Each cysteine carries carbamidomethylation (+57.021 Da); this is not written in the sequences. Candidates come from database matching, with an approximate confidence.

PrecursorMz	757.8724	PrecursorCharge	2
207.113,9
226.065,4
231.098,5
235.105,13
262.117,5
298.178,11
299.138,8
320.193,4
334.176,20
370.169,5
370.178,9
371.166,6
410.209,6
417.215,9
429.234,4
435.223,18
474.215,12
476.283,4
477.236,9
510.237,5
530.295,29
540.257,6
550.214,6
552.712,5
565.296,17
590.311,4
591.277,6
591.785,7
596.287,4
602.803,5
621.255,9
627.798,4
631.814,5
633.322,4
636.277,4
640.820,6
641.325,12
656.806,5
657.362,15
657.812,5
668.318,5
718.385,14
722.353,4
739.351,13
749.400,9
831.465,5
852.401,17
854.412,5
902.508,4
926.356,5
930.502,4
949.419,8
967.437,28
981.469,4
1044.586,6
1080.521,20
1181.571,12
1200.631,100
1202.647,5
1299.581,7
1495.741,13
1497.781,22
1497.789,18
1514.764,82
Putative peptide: AYVTIDGTEFAEAK [99%]
Modified residues: none; Calculated monoisotopic mass: 1513.7300 Da; Precursor mass error: +0.1 ppm; Bonds covered: 7 of 13; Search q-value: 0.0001; Order not shown by the fragments: G7-E9, F10-K14
Marked peaks: 207.11 (a2) | 235.11 (b2) | 334.18 (b3) | 417.22 (b4-H2O) | 429.23 (internal VTID) | 435.22 (b4) | 530.30 (b5-H2O) | 565.30 (y5) | 631.81 (y12-H2O(2+)) | 640.82 (y12(2+)) | 722.35 (y13(2+)) | 852.40 (y8) | 949.42 (y9-H2O) | 967.44 (y9) | 1080.52 (y10) | 1181.57 (y11)
Probably co-isolated: TTLPSNALNQLTSR/2 at m/z 758.41, with 476.28 (y4) | 718.39 (y6) | 831.47 (y7) | 902.51 (y8) | 1200.63 (y11)

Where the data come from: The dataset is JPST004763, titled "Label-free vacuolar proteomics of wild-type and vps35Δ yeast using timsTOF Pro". Species of origin: Saccharomyces cerevisiae. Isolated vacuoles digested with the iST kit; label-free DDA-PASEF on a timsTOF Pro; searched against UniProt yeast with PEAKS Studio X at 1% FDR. Experimental condition: strain: BY4741; material: isolated vacuoles; genotype: vps35 deletion; time: stationary phase. Proteins were digested with trypsin. Tandem mass spectra were obtained on timsTOF Pro.